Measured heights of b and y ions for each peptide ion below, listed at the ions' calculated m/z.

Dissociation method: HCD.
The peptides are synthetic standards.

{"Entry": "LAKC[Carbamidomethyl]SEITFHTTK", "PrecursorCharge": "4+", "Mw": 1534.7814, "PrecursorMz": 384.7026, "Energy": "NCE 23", "mz": [147.113,185.128,243.637,248.160,317.171,345.168,349.208,367.695,424.237,451.227,452.234,463.899,473.254,474.906,486.267,488.759,532.275,612.290,633.336,689.329,734.383,847.467,976.510], "intensity": [3,3,2,1,4,4,5,12,13,27,1,1,1,100,7,1,4,15,9,6,10,1,1], "ann": ["y1","b2","y4^2+","y2","y5^2+","b6^2+","y3","y6^2+","y7^2+","y11^3+","b8^2+","b12^3+","b4","y12^3+","y4","y8^2+","y9^2+","y10^2+","y5","b6","y6","y7","y8"]}

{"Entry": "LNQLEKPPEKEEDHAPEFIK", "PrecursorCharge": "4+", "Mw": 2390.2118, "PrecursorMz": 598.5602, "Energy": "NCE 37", "mz": [147.113,228.134,260.197,317.184,356.193,421.232,469.277,478.745,479.252,523.591,536.308,543.267,555.942,563.281,589.332,598.640,607.788,633.361,662.325,671.836,704.398,711.348,736.357,760.050,775.888,784.883,833.410,841.457,897.457,956.484,1018.520,1214.569], "intensity": [54,38,22,10,32,11,4,4,3,4,8,3,30,6,3,7,5,79,3,8,20,4,7,7,5,32,100,15,10,4,5,7], "ann": ["y1","b2","y2","y5^2+","b3","y7^2+","b4","y8^2+","b12^3+","y13^3+","y4","y9^2+","y14^3+","b14^3+","b10^2+","y15^3+","y10^2+","y5","b17^3+","y11^2+","y6","b18^3+","y12^2+","y19^3+","b13^2+","y13^2+","y14^2+","y7","y15^2+","y8","y17^2+","y10"]}

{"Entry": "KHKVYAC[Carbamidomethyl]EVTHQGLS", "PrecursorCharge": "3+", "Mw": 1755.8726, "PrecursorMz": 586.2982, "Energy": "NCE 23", "mz": [106.050,110.071,219.134,266.161,364.216,404.214,444.231,493.325,508.753,515.735,541.273,558.287,608.811,642.321,677.340,741.370,741.389,746.367,769.880,814.896,826.422,870.432], "intensity": [18,4,7,4,8,13,11,4,19,5,10,18,7,15,14,23,23,11,21,100,24,8], "ann": ["y1","imm(H)","y2","b2","b6^2+","y4","b7^2+","b4","b8^2+","y9^2+","y5","b9^2+","b10^2+","y6","b11^2+","b12^2+","y7","y13^2+","b13^2+","y14^2+","b14^2+","y8"]}

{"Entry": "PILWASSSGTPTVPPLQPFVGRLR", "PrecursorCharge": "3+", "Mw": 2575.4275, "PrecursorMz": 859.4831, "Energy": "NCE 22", "mz": [175.119,211.144,324.228,510.307,581.345,640.385,788.970,839.494,842.441,868.004,911.520,955.036,998.552,1000.510,1034.071,1127.111,1183.653,1297.679], "intensity": [7,29,29,8,25,95,61,10,11,60,47,33,100,10,94,81,78,24], "ann": ["y1","b2","b3","b4","b5","y11^2+","y14^2+","y15^2+","b8","y16^2+","y17^2+","y18^2+","y19^2+","b10","y20^2+","y21^2+","y22^2+","b13"]}

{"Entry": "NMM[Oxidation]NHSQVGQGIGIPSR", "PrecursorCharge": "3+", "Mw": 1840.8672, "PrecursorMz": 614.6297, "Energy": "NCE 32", "mz": [175.119,180.106,236.648,246.091,262.151,321.700,359.204,366.134,393.126,430.163,472.288,479.697,508.208,529.309,572.237,600.748,642.393,644.228,731.260,798.899,827.473,859.319,884.495,958.387,983.563,1015.408,1143.467,1200.488], "intensity": [25,2,1,5,3,1,51,2,1,8,9,3,4,100,2,9,16,3,3,1,8,12,19,6,3,5,1,4], "ann": ["y1","y3^2+","y4^2+","b2","y2","y6^2+","y3","b6^2+","b3","b7^2+","y4","b8^2+","b9^2+","y5","b10^2+","b11^2+","y6","b5","b6","y15^2+","y8","b7","y9","b8","y10","b9","b10","b11"]}

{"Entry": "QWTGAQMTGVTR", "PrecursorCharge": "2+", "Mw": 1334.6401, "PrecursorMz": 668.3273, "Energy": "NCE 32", "mz": [175.119,276.167,315.145,432.257,533.304,664.345,792.403,863.440,920.462,1021.510,1207.589], "intensity": [34,14,5,18,29,34,39,22,65,100,5], "ann": ["y1","y2","b2","y4","y5","y6","y7","y8","y9","y10","y11"]}

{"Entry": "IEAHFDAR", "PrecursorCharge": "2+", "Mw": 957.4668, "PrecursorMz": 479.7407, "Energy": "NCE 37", "mz": [175.119,226.119,243.134,246.156,314.171,323.159,358.677,361.183,451.230,508.251,645.310,716.347,845.390], "intensity": [29,2,100,98,8,27,9,11,2,36,16,32,15], "ann": ["y1","b4^2+","b2","y2","b3","y5^2+","y6^2+","y3","b4","y4","y5","y6","y7"]}

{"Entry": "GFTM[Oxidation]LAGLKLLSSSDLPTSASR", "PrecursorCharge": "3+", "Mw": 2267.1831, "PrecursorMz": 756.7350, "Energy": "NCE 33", "mz": [175.119,205.097,262.151,306.145,309.664,333.188,366.206,420.220,453.180,521.268,566.264,618.321,637.301,694.323,731.399,731.405,807.407,816.452,846.432,851.970,908.512,933.464,1020.496,1048.586,1107.528,1161.670,1220.612,1333.696], "intensity": [10,7,2,6,21,4,3,8,3,15,4,100,3,2,29,29,4,5,13,4,6,11,12,7,25,4,9,6], "ann": ["y1","b2","y2","b3","y6^2+","y3","y7^2+","y4","b4","y5","b5","y6","b6","b7","y14^2+","y7","b8","y16^2+","y8","y17^2+","y18^2+","y9","y10","b10","y11","b11","y12","y13"]}

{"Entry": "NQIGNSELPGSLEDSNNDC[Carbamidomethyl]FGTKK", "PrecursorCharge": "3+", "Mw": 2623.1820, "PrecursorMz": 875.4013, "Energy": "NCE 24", "mz": [147.113,243.109,356.193,413.214,527.257,585.764,614.289,707.799,740.376,743.332,855.403,856.416,884.894,941.436,969.446,1005.957,1049.473,1106.495,1135.005,1170.521,1191.547,1285.548,1768.781,1769.794], "intensity": [1,89,34,4,3,3,5,3,6,3,5,7,73,25,4,14,24,19,100,6,66,5,8,8], "ann": ["y1","b2","b3","b4","b5","y10^2+","b6","y12^2+","y6","b7","y7","b8","y16^2+","y17^2+","y8","y18^2+","y19^2+","y20^2+","y21^2+","y10","y22^2+","y11","y16","b17"]}

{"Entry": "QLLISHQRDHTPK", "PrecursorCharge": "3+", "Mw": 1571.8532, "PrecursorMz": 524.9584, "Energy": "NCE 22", "mz": [147.113,242.150,244.166,355.234,441.233,482.272,509.762,546.301,553.279,609.821,665.355,666.363,722.905], "intensity": [1,19,10,9,2,13,3,5,39,34,6,100,13], "ann": ["y1","b2","y2","b3","y7^2+","y4","y8^2+","b9^2+","y9^2+","y10^2+","b11^2+","y11^2+","y12^2+"]}